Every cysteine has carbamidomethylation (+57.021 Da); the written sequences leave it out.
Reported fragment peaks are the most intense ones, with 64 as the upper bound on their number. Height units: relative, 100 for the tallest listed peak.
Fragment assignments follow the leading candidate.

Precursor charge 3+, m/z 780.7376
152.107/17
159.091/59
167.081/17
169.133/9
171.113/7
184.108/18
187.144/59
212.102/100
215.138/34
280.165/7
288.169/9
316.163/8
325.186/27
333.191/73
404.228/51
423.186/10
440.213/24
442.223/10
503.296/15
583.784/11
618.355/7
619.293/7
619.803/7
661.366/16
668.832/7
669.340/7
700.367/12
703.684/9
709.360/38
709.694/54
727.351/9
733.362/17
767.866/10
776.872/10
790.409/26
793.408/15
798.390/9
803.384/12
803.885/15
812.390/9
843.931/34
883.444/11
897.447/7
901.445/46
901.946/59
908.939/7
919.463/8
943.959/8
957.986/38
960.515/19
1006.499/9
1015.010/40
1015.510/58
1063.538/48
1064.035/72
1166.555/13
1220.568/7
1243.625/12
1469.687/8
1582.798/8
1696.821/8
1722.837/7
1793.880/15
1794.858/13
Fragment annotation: 333.191 is y2 +WK, 404.228 is y3 +A, 503.296 is y4 +V, 661.366 is y6 +SA, 790.409 is y7 +E, 960.515 is y9 +AV, 1243.625 is y12 +PAD, 700.367 is y13(2+) +R, 793.408 is y14(2+) +W, 843.931 is y15(2+) +T, 901.445 is y16(2+) +D, 957.986 is y17(2+) +L, 1015.010 is y18(2+) +N, 1063.538 is y19(2+) +P, 709.360 is y19(3+), 215.138 is b2 +LT, 919.463 is b17(2+), 316.163 is y2-NH3, 1006.499 is y18-NH3(2+), 187.144 is a2, 171.113 is AV internal, 184.108 is PN-CO internal, 212.102 is PN internal, 325.186 is PNL internal, 440.213 is PNLD internal, 159.091 is W immonium, 709.694 is y19(3+) iso1, 901.946 is y16(2+) iso1, 1015.510 is y18(2+) iso1, 1064.035 is y19(2+) iso1
Top hit: LTPNLDTWRPADAVESAVAWK
Match confidence: 0.99
Elemental formula: C106H162N28O32
Calculated mass: 2339.1910 Da
Precursor mass error: -0.0 ppm
Bond coverage: 14 of 20
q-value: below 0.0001
Protein match: Transketolase (tktA, Q9I5Y8)
Residues: 484-504
Protein's organism: Pseudomonas aeruginosa
Precursor neutral mass: 2339.191 Da
Order taken from the database: L1-T2, P10-D12, A13-V14, S16-A17, W20-K21

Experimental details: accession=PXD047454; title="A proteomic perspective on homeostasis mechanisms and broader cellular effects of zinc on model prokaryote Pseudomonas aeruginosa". Sample source (organism): Pseudomonas aeruginosa PAO1. Sample details: material: cells; medium: M9 minimal medium; time: 16 h (mid-log phase). The digest was prepared with trypsin. For these measurements the instrument was Q Exactive.